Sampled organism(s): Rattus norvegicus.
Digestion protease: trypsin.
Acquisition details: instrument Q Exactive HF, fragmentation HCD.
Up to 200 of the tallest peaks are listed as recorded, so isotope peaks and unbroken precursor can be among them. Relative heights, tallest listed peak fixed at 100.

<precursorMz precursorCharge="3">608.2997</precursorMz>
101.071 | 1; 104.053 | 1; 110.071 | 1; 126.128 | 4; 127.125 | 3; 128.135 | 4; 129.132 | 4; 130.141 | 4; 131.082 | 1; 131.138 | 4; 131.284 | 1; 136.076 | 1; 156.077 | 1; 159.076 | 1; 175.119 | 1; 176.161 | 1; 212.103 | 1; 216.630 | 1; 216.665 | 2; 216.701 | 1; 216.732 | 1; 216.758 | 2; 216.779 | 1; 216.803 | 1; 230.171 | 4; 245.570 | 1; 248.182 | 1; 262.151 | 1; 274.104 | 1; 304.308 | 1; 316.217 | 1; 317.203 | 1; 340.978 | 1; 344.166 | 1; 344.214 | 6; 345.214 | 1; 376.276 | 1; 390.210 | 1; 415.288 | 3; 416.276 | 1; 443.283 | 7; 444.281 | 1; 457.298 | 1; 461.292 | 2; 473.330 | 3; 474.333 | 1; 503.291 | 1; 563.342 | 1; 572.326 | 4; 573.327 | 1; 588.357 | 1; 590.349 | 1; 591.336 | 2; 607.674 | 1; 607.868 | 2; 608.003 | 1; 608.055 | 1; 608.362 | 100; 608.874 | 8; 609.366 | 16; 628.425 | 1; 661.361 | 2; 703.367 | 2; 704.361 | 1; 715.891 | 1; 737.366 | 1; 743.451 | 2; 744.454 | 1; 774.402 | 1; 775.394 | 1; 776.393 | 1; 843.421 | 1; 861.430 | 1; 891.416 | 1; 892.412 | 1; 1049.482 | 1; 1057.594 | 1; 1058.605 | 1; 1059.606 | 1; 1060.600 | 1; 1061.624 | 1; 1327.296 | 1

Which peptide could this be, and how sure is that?
1) [TMT6plex]-LNDMASADDGTLQSR (0.98)

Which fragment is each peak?
  101.071 Imm-Q
  104.053 Imm-M
  126.128 reporter ion
  127.125 reporter ion
  128.135 reporter ion
  129.132 reporter ion
  130.141 reporter ion
  131.138 reporter ion
  175.119 y1
  230.171 tag ion
  262.151 y2
  274.104 internal SAD
  390.210 y3
  457.298 b2
  503.291 y4
  572.326 b3
  573.327 b3 iso1
  661.361 y6
  703.367 b4
  774.402 b5
  776.393 y7
  843.421 b6-H2O
  861.430 b6
  891.416 y8
  892.412 y8 iso1
  1049.482 y10